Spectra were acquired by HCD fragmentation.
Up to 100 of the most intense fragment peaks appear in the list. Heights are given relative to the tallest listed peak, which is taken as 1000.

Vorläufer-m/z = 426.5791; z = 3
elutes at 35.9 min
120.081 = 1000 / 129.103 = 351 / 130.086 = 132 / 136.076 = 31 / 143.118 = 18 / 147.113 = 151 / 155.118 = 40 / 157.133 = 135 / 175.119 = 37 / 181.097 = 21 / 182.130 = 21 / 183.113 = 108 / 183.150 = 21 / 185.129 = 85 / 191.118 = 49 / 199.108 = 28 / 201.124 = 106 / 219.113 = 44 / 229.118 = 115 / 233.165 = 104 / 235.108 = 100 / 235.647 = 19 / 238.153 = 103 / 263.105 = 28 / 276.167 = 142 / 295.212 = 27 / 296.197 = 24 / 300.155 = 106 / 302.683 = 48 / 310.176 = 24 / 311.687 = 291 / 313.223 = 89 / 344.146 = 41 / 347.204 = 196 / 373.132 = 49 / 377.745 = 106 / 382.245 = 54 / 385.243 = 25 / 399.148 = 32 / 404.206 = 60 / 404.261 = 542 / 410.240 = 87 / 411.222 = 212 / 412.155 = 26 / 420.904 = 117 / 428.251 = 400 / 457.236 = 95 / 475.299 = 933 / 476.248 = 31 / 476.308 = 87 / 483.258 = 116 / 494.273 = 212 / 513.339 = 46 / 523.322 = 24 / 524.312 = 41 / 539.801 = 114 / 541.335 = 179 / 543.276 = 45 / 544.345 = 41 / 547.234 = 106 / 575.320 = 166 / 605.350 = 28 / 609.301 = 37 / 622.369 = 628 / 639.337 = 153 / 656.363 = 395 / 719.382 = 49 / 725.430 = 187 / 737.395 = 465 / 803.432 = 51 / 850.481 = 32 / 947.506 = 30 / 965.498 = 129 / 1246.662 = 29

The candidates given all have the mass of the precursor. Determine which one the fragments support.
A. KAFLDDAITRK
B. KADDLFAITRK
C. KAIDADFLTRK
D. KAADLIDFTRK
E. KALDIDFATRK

Select E (KALDIDFATRK). The b and y ion matches total 5 for A, 5 for B, 9 for C, 5 for D and 17 for E.

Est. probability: 99%
Peak assignments:
ion	m/z
F immonium	120.08
y1-H2O	129.10
y1-NH3	130.09
y1	147.11
int(AL-CO)	157.13
b2-H2O	182.13
b2-NH3	183.11
int(AL)	185.13
int(FA-CO)	191.12
int(LD-CO)	201.12
int(FA)	219.11
int(LD)	229.12
int(DF-CO)	235.11
y4²⁺	238.15
int(DF)	263.11
b3-H2O	295.21
b3-NH3	296.20
int(ALD)	300.16
y5-H2O²⁺	302.68
y5²⁺	311.69
b3	313.22
int(DID)	344.15
y3	404.26
b4-H2O	410.24
b4-NH3	411.22
p-NH3³⁺	420.90
b4	428.25
y4	475.30
y8²⁺	483.26
a5	513.34
b5-H2O	523.32
b5-NH3	524.31
y9²⁺	539.80
b5	541.34
y10²⁺	575.32
y5-NH3	605.35
y5	622.37
b6-NH3	639.34
b6	656.36
y6-H2O	719.38
y6	737.40
b7	803.43
y7	850.48
y8-H2O	947.51
y8	965.50